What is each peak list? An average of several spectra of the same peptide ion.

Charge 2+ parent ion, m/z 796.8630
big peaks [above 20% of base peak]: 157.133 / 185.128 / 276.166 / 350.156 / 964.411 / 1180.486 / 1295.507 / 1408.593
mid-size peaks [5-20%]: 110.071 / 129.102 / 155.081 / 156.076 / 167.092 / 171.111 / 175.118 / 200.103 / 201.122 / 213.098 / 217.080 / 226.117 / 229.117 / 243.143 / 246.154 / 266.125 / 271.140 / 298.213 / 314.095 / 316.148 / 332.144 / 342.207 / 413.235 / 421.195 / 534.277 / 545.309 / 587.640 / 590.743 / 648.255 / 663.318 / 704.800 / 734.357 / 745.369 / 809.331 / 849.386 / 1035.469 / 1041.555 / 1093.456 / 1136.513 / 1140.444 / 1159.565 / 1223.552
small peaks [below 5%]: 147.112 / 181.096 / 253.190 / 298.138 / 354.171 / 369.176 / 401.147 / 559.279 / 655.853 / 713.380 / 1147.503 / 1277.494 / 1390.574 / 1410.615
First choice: AILDSEDDAELAH[Carbamidomethyl]H, weak, 60%; or AILDSEDDAELAHH[Carbamidomethyl], very weak, 35%
From protein: L-cystine transporter TcyP (tcyP, P77529) | Protein positions: 450-463 | Species: Escherichia coli
Peak assignments under the best match: a2 (157.13), b2 (185.13), y11 (1295.51), y8 (964.41), y2 (350.16), y10 (1180.49), y12 (1408.59), y4 (534.28), y6 (734.36), y3 (421.20), y7 (849.39), y9 (1093.46), y5 (663.32), y2-H2O (332.14), internal-LD (229.12), imm. H (110.07), y12++ (704.80), internal-LDS (316.15), y1 (156.08), internal-AH[Carbamidomethyl] (266.13), internal-LD-CO (201.12), b3 (298.21), y11++ (648.26), internal-SE (217.08), internal-ILD (342.21), y10++ (590.74), b4 (413.24), internal-LDS-H2O (298.14), y11-H2O (1277.49), y12-H2O (1390.57)

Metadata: Source organism: Escherichia coli. Ions fragmented via HCD.